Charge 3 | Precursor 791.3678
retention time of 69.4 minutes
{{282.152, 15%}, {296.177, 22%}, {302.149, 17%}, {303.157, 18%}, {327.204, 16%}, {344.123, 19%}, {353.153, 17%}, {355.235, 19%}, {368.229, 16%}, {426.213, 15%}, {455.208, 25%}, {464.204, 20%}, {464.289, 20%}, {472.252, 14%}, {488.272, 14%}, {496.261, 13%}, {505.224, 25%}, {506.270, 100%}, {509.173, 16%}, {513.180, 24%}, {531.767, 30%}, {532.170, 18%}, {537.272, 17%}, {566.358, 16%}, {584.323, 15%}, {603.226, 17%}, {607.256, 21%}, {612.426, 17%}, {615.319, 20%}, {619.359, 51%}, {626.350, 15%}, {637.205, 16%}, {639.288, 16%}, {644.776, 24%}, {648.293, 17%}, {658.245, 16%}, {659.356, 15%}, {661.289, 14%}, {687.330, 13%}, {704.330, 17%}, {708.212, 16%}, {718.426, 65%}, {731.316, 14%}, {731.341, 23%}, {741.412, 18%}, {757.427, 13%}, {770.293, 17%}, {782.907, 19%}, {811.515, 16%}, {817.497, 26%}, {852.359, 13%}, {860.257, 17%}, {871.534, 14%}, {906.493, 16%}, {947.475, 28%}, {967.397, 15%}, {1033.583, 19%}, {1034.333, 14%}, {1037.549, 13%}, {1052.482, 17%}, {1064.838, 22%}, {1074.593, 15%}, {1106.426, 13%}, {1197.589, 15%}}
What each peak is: 506.270 y4+ | 619.359 y5+ +L | 718.426 y6+ +V | 817.497 y7+ +V | 1033.583 y9+ +ES | 302.149 b3+ +MVA | 731.316 b7-H2O+ | 1106.426 b10-NH3+
Match: MVAWSSSENMSEESVVLSFPR, 90%
Molecular formula: C102H158N26O35S2; Monoisotopic mass: 2371.0824 Da; Mass error: -0.4 ppm; Share of listed intensity explained: 24%; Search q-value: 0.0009; Measured neutral mass: 2371.082 Da

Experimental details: Peptides were produced with trypsin as the protease. The mass spectrometer used for acquisition was Q Exactive.